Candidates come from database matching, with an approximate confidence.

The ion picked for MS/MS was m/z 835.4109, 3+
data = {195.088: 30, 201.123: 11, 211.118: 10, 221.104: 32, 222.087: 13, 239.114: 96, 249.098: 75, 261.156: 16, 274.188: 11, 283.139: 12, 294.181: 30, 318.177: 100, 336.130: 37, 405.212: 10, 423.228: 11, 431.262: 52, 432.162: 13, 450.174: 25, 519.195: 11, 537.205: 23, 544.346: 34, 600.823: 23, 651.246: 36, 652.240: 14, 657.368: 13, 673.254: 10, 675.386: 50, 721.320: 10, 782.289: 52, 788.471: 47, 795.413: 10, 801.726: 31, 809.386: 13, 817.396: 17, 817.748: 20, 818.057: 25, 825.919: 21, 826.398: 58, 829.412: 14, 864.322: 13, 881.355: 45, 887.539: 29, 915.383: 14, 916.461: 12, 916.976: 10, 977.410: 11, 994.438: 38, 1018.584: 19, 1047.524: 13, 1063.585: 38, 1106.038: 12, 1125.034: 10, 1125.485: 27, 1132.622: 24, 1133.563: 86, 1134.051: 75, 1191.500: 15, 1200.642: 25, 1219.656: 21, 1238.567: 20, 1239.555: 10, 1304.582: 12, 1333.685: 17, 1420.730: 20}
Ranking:
  THGDFDLEFEIHGLENKVEFK - 0.90
Modifications: none | Intensity explained: 30% | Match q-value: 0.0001 | Protein match: Apolipophorin (PSYICH_LOCUS3168, A0A9P0CET2) | Location: 1299-1319 | Precursor neutral mass: 2503.211 Da | Residues the ladder does not order: G3-D4, F5-D6, L7-E8, F9-E10, G13-V18, F20-K21
Ions assigned: y(2) = 294.181; y(3) = 423.228; y(9) = 1063.585; y(10) = 1200.642; y(10)^2 = 600.823; y(11)^2 = 657.368; y(13)^2 = 795.413; y(17)^2 = 1047.524; y(19)^2 = 1133.563; y(20)^3 = 801.726; b(2) = 239.114; b(6) = 673.254; b(8) = 915.383; b(10) = 1191.500; b(11) = 1304.582; b(12)^2 = 721.320; b(19)^2 = 1106.038; y(3)-18 = 405.212; y(19)-17^2 = 1125.034; b(2)-18 = 221.104; a(2) = 211.118; prec-18^3 = 829.412

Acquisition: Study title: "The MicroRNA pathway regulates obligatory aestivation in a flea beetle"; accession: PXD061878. Species: Psylliodes chrysocephalus. Protein digestion was performed with trypsin. Fragmentation: HCD; instrument: Q Exactive.